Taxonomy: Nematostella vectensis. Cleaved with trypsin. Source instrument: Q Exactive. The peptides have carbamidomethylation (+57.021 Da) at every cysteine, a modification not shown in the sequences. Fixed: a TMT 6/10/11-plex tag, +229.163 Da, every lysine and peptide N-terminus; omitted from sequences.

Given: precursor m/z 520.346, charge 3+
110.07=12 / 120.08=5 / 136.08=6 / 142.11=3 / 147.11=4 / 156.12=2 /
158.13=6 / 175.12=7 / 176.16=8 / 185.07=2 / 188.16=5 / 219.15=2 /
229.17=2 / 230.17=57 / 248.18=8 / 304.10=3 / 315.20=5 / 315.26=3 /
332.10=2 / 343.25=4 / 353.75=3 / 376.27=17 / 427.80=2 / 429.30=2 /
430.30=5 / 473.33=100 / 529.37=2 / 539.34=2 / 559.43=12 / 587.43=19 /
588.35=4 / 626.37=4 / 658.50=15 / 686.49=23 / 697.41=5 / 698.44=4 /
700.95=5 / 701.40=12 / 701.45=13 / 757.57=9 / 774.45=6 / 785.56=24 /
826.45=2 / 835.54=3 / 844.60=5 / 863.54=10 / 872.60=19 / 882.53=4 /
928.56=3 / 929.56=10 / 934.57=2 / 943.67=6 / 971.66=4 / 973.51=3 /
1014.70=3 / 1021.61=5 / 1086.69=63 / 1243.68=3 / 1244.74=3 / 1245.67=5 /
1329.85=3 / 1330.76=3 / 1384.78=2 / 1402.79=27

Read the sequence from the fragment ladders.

The precursor has m/z 520.346 and charge 3+, which gives a neutral mass of 1558.016 Da.

y series from the C-terminal end, starting value H2O + H+ (19.018):
y1 376.27: +357.25 = K(+229.16)
y2 473.33: +97.06 = P
y3 588.35: +115.02 = D
y5 774.45: +186.10 = a gap that may be S + V (this step gives no order)
Interval from the last y ion to the full peptide (MH+): 784.57 = a gap (residues unknown)

b-ion ladder, read starting at the N-terminus, from a single proton (1.007):
b1 587.43: +586.42 = K(+229.16) with the terminal +229.16
b2 686.49: +99.06 = V
b3 785.56: +99.07 = V
b4 872.60: +87.04 = S
b5 971.66: +99.06 = V
b6 1086.69: +115.03 = D
Remaining mass between the last b ion and MH+ - H2O: 454.32 = a gap that may be K(+229.16) + P (this step gives no order)

KVVSVDPK, calculated mass 1558.006 Da, is the peptide that was matched.

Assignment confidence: very high, 99%
Interpreted peaks: 376.27: y1, 473.33: y2, 588.35: y3, 774.45: y5, 587.43: b1, 686.49: b2, 785.56: b3, 872.60: b4, 971.66: b5, 1086.69: b6, 427.80: b4-H2O++, 559.43: a1, 658.50: a2, 757.57: a3, 844.60: a4, 943.67: a5, 230.17: tag ion